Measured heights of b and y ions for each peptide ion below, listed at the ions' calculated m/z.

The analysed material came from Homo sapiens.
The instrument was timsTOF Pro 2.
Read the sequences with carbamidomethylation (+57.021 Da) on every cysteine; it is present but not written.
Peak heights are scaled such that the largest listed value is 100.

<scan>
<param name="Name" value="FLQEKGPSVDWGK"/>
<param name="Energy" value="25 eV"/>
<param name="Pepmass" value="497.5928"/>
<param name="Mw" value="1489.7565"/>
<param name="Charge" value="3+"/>
<m_z>389.2183 390.2136 487.2587 505.2405 518.2609 551.7800 604.3090 615.8093 672.3513 672.8328 691.3409 703.3774 788.3937 800.4301 845.4152 973.5101 1102.5527</m_z>
<i>34 15 47 58 57 71 35 92 100 67 23 35 41 25 57 35 16</i>
<ann>"b3" "y3" "y9(2+)" "y4" "b4" "y10(2+)" "y5" "y11(2+)" "y12(2+)" "b12(2+)" "y6" "b6" "y7" "b7" "y8" "y9" "y10"</ann>
</scan>

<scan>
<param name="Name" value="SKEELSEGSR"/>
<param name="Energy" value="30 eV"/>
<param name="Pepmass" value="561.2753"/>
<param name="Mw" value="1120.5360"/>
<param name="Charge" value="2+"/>
<m_z>216.1343 345.1768 474.2195 535.2471 587.3035 648.3311 674.3356 777.3737 803.3781 906.4163 947.4316 1034.5112</m_z>
<i>42 44 42 60 26 48 47 100 30 71 17 30</i>
<ann>"b2" "b3" "b4" "y5" "b5" "y6" "b6" "y7" "b7" "y8" "b9" "y9"</ann>
</scan>

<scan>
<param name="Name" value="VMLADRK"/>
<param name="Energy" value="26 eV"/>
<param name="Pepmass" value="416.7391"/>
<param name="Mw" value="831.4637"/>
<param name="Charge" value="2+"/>
<m_z>231.1162 303.2139 418.2408 489.2780 602.3621 686.3654 733.4025</m_z>
<i>9 9 14 47 100 1 59</i>
<ann>"b2" "y2" "y3" "y4" "y5" "b6" "y6"</ann>
</scan>